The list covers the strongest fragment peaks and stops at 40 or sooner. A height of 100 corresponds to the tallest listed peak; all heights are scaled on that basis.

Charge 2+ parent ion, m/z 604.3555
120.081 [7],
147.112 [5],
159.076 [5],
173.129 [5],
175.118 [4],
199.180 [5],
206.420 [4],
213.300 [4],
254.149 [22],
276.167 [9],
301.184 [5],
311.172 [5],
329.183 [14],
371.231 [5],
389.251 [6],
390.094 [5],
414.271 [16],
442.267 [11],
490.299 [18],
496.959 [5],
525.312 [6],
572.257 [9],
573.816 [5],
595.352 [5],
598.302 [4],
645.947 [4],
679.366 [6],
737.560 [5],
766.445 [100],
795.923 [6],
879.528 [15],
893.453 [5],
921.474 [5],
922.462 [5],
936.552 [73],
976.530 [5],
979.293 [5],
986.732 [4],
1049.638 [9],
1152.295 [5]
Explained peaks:
175.12  y1
276.17  y2
389.25  y3
490.30  y4
766.45  y6
879.53  y7
936.55  y8
1049.64  y9
159.08  b2
329.18  b4
442.27  b5
254.15  b3-H2O
311.17  b4-H2O
414.27  a5
595.35  precursor-H2O++
371.23  internal SLGI
Candidate peptides:
1. ASLGIYLTLTR, probability 0.99
Modified residues: none
Theoretical neutral mass: 1206.6972 Da
Precursor mass error: -0.6 ppm
Share of listed intensity explained: 72%
Backbone bonds with an ion: 8 of 10
Order taken from the database: A1-S2, Y6-L7

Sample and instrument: Sample conditions: run type: standard. Fragmentation used: HCD. The sample consists of synthetic peptides.